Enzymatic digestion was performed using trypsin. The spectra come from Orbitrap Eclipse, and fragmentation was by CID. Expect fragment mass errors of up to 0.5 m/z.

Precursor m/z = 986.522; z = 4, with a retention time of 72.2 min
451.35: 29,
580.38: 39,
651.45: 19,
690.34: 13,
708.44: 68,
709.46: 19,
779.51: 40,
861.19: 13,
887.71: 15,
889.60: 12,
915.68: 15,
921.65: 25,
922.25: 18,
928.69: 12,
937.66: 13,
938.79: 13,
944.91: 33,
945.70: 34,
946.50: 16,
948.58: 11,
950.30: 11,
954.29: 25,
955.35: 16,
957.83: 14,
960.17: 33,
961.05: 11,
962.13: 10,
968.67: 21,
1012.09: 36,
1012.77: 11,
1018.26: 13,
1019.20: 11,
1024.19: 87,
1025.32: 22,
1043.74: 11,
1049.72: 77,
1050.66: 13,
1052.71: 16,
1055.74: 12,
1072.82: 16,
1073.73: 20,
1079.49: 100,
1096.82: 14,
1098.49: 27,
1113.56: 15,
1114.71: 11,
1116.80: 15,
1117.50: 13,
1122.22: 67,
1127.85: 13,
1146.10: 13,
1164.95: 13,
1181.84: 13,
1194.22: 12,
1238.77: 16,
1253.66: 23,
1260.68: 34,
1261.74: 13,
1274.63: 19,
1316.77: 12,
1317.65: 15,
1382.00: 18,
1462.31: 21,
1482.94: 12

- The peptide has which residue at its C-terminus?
  Lysine, written K.

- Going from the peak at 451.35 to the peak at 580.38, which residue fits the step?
  The step is 129.03; glutamate (E) has residue mass 129.04 and matches it.

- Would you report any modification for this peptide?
  Yes: a TMTpro tag on the N-terminus, a TMTpro tag on K11, oxidation on M14 and a TMTpro tag on K29.

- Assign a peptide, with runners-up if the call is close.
  #1 [+304.2071]-EVELNELEPEK[+304.2071]QPM[+15.9949]NAASGAAMSLAGAEK[+304.2071] | firm

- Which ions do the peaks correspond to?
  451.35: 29 y1,
580.38: 39 y2,
651.45: 19 y3,
690.34: 13 ?,
708.44: 68 y4,
709.46: 19 y4 iso1,
779.51: 40 y5,
861.19: 13 ?,
887.71: 15 ?,
889.60: 12 b5,
915.68: 15 ?,
921.65: 25 ?,
922.25: 18 ?,
928.69: 12 ?,
937.66: 13 ?,
938.79: 13 ?,
944.91: 33 ?,
945.70: 34 ?,
946.50: 16 ?,
948.58: 11 ?,
950.30: 11 ?,
954.29: 25 ?,
955.35: 16 ?,
957.83: 14 ?,
960.17: 33 b11(2+),
961.05: 11 ?,
962.13: 10 ?,
968.67: 21 ?,
1012.09: 36 ?,
1012.77: 11 ?,
1018.26: 13 ?,
1019.20: 11 ?,
1024.19: 87 b12(2+),
1025.32: 22 ?,
1043.74: 11 ?,
1049.72: 77 ?,
1050.66: 13 ?,
1052.71: 16 ?,
1055.74: 12 ?,
1072.82: 16 b13(2+),
1073.73: 20 ?,
1079.49: 100 ?,
1096.82: 14 ?,
1098.49: 27 ?,
1113.56: 15 ?,
1114.71: 11 ?,
1116.80: 15 ?,
1117.50: 13 ?,
1122.22: 67 ?,
1127.85: 13 ?,
1146.10: 13 b14(2+),
1164.95: 13 ?,
1181.84: 13 ?,
1194.22: 12 b15-H2O(2+),
1238.77: 16 b16(2+),
1253.66: 23 ?,
1260.68: 34 b8,
1261.74: 13 b8 iso1,
1274.63: 19 ?,
1316.77: 12 ?,
1317.65: 15 b18(2+),
1382.00: 18 b20(2+),
1462.31: 21 ?,
1482.94: 12 b22(2+)

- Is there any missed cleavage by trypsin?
  1 found, after K11.

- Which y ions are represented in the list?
  y1, y2, y3, y4 and y5.

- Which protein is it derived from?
  Amino acid transporter heavy chain SLC3A2 (SLC3A2, P08195), residues 112 to 140.

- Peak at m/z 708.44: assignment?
  m/z 708.44 = y4; the last 4 residues (GAEK), charge 1+.